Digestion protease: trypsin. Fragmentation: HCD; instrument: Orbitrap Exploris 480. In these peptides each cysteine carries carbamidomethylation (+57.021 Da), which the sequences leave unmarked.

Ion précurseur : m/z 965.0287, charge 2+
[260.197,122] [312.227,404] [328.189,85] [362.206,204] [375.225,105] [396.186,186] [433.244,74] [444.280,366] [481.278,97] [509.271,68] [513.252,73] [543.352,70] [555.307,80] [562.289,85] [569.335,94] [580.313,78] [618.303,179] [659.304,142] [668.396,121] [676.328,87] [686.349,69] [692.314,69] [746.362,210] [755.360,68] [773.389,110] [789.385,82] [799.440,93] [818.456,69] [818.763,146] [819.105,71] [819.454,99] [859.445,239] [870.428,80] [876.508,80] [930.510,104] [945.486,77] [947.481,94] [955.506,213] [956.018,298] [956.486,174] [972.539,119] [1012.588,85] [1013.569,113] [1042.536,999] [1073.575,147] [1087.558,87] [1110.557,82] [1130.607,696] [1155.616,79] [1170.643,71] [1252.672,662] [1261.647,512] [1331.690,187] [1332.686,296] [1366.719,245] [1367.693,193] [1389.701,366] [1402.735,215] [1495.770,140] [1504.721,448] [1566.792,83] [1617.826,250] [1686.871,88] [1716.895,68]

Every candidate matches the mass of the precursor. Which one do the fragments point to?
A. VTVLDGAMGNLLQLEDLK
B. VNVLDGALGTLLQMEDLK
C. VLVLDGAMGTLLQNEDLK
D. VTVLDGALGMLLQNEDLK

It's C: VLVLDGAMGTLLQNEDLK. Compare the matched b and y ions: 2 for A, 2 for B, 17 for C and 6 for D.

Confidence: 90%
Fragment annotation:
- 260.197: y2
- 312.227: b3
- 328.189: internal VLD
- 375.225: y3
- 618.303: y5
- 668.396: b7
- 686.349: y13-H2O²⁺
- 746.362: y6
- 799.440: b8
- 859.445: y7
- 955.506: y8-NH3
- 956.018: p-H2O²⁺
- 972.539: y8
- 1073.575: y9
- 1130.607: y10
- 1261.647: y11
- 1332.686: y12
- 1389.701: y13
- 1504.721: y14
- 1617.826: y15
- 1716.895: y16